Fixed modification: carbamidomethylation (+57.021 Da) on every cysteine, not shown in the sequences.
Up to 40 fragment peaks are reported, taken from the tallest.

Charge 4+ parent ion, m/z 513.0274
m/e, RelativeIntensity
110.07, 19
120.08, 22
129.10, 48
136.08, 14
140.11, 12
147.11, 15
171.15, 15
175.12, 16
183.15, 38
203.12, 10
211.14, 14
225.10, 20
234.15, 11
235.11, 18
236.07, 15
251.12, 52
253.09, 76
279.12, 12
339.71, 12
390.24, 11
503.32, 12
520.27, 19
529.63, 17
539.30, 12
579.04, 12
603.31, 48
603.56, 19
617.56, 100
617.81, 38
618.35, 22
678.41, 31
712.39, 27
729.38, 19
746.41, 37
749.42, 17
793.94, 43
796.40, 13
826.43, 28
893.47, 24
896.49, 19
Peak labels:
imm(H) 110.07
y1-H2O 129.10
y1 147.11
a2 225.10
b2 253.09
y5 520.27
y14^3 529.63
y14^2 793.94
Assignment: DHPLPEVAHVK[Propionyl]HLSASQK
Confidence: 25%
Runners-up: n/a
Precursor neutral mass: 2048.080 Da

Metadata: The study's record names Escherichia coli and Homo sapiens. Sample conditions: strain: A549; material: cells; treatment: 4% formaldehyde fixation; dose: 1 mM labeling reagent; time: 30 min labeling; medium: Ham's F-12K with 10% FBS. The peptides result from digestion with trypsin. Instrument and fragmentation method: Orbitrap Eclipse, HCD.